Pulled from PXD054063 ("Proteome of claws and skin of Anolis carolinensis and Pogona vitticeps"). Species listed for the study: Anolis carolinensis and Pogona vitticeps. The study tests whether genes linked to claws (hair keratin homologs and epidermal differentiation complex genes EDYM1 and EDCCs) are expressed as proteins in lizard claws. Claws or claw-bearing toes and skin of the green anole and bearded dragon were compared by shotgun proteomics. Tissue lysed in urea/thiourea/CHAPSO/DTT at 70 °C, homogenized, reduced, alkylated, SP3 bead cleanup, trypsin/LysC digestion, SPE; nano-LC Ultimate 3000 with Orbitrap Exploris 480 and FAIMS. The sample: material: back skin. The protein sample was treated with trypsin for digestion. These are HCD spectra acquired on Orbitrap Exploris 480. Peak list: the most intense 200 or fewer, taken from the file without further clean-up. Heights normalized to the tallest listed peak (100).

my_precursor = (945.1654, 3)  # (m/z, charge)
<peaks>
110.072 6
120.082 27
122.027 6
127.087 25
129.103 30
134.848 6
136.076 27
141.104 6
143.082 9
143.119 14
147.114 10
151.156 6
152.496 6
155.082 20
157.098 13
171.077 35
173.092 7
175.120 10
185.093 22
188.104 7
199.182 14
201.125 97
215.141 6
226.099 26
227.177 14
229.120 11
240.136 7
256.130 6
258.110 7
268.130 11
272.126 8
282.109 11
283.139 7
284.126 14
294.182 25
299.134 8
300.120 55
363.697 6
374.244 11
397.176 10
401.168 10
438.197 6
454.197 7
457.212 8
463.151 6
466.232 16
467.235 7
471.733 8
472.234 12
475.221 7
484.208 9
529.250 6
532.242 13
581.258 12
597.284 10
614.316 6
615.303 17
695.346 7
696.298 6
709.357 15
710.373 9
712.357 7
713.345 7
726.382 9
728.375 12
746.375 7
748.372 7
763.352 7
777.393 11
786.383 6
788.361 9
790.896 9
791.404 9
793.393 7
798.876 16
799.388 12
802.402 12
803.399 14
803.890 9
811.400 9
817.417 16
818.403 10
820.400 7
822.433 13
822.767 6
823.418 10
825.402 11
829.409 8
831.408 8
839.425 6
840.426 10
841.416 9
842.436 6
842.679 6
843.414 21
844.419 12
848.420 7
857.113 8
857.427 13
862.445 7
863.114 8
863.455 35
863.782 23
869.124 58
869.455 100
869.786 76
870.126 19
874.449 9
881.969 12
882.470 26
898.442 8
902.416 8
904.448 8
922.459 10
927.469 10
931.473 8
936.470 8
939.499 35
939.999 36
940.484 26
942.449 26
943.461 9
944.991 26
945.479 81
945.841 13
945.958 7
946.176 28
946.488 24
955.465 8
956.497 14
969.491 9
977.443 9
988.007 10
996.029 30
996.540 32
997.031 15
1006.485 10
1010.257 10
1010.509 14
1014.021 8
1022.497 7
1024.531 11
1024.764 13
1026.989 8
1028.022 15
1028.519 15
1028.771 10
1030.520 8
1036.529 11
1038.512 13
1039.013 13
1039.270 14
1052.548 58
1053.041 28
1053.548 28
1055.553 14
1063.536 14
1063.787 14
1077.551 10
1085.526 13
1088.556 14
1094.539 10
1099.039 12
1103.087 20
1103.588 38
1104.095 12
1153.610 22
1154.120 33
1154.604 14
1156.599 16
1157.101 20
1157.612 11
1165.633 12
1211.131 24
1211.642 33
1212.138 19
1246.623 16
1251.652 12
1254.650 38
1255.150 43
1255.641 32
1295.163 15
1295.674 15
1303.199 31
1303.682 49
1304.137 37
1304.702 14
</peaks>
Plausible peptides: {"DLPSDTTLLDLQNNKITEIKDGDFK": "90%"}
Formula: C123H201N31O45 | Theoretical neutral mass: 2832.4393 Da | Backbone bonds with an ion: 16 of 24 | Protein: Decorin (DCN, A0A6J0S9P1) | Residues whose order the peaks leave open: D1-L2, T7-L8, L11-K15, T17-E18, G22-D23
Assignments: y1+ = 147.114, y2+ = 294.182, y4+ = 466.232, y5+ = 581.258, y6+ = 709.357, y7+ = 822.433, y9+ = 1052.548, y10+ = 1165.633, y15++ = 881.969, y16++ = 939.499, y17++ = 996.029, y19++ = 1103.087, y20++ = 1153.610, y21++ = 1211.131, y22++ = 1254.650, y23++ = 1303.199, y23+++ = 869.124, b2+ = 229.120, b8+ = 843.414, b9+ = 956.497, y1-H2O+ = 129.103, b8-H2O+ = 825.402, b16-H2O++ = 882.470, a2+ = 201.125, int. PSD-H2O = 282.109, int. PSD = 300.120, int. PSDT = 401.168, int. PSDTTL = 615.303, F immonium = 120.082, y4+ iso1 = 467.235, b8+ iso1 = 844.419, y23+++ iso1 = 869.455, y23+++ iso2 = 869.786, y23+++ iso3 = 870.126, y16++ iso1 = 939.999, y17++ iso1 = 996.540, y9+ iso1 = 1053.548, y19++ iso1 = 1103.588, y19++ iso2 = 1104.095, y20++ iso1 = 1154.120, y21++ iso1 = 1211.642, y21++ iso2 = 1212.138, y22++ iso1 = 1255.150